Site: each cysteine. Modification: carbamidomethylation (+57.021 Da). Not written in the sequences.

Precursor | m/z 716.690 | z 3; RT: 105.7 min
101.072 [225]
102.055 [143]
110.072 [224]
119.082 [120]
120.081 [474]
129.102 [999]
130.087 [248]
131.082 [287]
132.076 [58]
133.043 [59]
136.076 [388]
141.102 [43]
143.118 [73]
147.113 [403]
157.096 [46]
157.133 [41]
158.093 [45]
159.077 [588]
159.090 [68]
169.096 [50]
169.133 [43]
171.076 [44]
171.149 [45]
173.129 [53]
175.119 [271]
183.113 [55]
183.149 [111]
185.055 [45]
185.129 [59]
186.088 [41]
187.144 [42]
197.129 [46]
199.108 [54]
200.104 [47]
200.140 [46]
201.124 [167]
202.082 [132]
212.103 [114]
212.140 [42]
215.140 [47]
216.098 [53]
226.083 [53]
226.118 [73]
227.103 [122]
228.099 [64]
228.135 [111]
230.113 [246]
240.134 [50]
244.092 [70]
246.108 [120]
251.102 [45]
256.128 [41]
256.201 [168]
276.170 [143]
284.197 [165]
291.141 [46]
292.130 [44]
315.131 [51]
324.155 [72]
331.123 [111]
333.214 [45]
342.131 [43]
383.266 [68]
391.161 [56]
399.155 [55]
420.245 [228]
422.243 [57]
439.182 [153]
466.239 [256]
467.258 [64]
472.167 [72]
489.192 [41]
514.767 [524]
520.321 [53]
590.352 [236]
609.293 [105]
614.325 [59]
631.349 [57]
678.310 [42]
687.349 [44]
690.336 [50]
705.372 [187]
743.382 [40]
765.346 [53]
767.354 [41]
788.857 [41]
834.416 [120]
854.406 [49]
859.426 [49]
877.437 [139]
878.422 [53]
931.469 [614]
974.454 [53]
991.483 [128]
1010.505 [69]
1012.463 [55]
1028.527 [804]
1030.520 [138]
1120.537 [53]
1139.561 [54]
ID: TGSNEFKLNQ(+0.98)PPEDGISSVK, probability 0.50; or TGSNEFKLNQPPEDGISSVK at M+1, probability 0.45
Protein match: Mitotic checkpoint protein BUB3 (BUB3, O43684)
Precursor neutral mass: 2147.048 Da
Assignments for the first candidate: 102.055 = imm(E), 120.081 = imm(F), 129.102 = y1-H2O, 130.087 = y1-NH3, 131.082 = a2, 147.113 = y1, 159.077 = b2, 173.129 = internal IS-CO, 183.113 = internal IS-H2O, 199.108 = internal Q(+0.98)P-CO, 200.140 = internal LN-CO, 201.124 = internal IS, 202.082 = internal SN, 216.098 = internal NE-CO, 226.083 = internal NE-H2O, 227.103 = internal Q(+0.98)P, 228.099 = b3-H2O, 228.135 = internal LN, 244.092 = internal NE, 246.108 = b3, 276.170 = internal FK, 324.155 = internal Q(+0.98)PP, 331.123 = internal SNE, 333.214 = y3, 342.131 = internal PED, 391.161 = internal NEF, 420.245 = y4, 439.182 = internal PPED, 466.239 = y9++, 472.167 = b5-NH3, 489.192 = b5, 514.767 = y10++, 590.352 = y6, 609.293 = b11++, 705.372 = y7, 834.416 = y8, 859.426 = b8-H2O, 877.437 = b8, 931.469 = y9, 974.454 = b9-NH3, 991.483 = b9, 1010.505 = y10-H2O, 1028.527 = y10, 1120.537 = b10, 1139.561 = y11-H2O

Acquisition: The sample analysed here came from Homo sapiens. Experimental condition: material: peripheral blood mononuclear cells; treatment: untreated control; extract: nuclear proteins; method: Q Exactive LC-MS/MS. Digestion protease: trypsin. For these spectra the fragmentation method was HCD.